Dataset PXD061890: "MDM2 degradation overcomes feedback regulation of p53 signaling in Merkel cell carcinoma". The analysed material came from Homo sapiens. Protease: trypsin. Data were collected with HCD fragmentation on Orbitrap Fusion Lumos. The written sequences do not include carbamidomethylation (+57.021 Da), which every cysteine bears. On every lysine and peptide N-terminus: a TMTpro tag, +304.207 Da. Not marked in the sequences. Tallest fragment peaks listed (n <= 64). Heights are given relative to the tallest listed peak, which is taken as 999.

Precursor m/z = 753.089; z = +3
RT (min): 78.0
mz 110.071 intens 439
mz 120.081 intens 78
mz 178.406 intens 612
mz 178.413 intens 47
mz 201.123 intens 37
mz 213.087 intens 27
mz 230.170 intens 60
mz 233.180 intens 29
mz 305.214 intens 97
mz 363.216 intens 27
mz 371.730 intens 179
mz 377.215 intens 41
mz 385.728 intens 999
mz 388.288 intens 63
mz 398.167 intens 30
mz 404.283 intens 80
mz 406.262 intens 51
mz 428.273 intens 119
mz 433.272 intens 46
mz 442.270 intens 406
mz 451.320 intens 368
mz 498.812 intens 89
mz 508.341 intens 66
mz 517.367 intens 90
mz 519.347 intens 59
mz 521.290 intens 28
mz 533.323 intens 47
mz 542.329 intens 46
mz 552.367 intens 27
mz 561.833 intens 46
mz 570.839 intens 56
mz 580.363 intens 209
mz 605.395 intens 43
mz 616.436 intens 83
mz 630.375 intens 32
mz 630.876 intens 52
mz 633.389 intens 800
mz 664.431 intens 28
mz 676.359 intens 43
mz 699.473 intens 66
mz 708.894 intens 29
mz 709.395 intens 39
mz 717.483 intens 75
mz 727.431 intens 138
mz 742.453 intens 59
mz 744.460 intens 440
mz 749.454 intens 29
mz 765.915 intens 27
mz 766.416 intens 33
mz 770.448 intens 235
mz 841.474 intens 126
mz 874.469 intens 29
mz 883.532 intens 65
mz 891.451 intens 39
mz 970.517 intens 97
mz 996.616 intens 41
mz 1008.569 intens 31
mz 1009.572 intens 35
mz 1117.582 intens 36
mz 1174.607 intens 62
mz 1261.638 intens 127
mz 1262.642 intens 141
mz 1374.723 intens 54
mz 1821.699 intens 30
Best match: TLNHLISGFENFEK
Chance of being right: 0.99
Other possibilities: n/a
Modifications: only the fixed ones
Molecular formula: C91[13C]14H163N21[15N]4O29
Theoretical neutral mass: 2256.2400 Da
Share of listed intensity explained: 67%
Bonds covered: 13 of 13
Neutral mass: 2256.245 Da
Explained peaks:
451.320,y1
580.363,y2
727.431,y3
841.474,y4
970.517,y5
1117.582,y6
1174.607,y7
1261.638,y8
1374.723,y9
406.262,b1
519.347,b2
633.389,b3
770.448,b4
385.728,b4^2
883.532,b5
442.270,b5^2
996.616,b6
498.812,b6^2
542.329,b7^2
570.839,b8^2
708.894,b10^2
765.915,b11^2
377.215,b4-NH3^2
533.323,b7-H2O^2
561.833,b8-H2O^2
605.395,a3
742.453,a4
201.123,internal IS
110.071,imm. H
120.081,imm. F
305.214,intact tag
709.395,b10^2 isotope
766.416,b11^2 isotope
1262.642,y8 isotope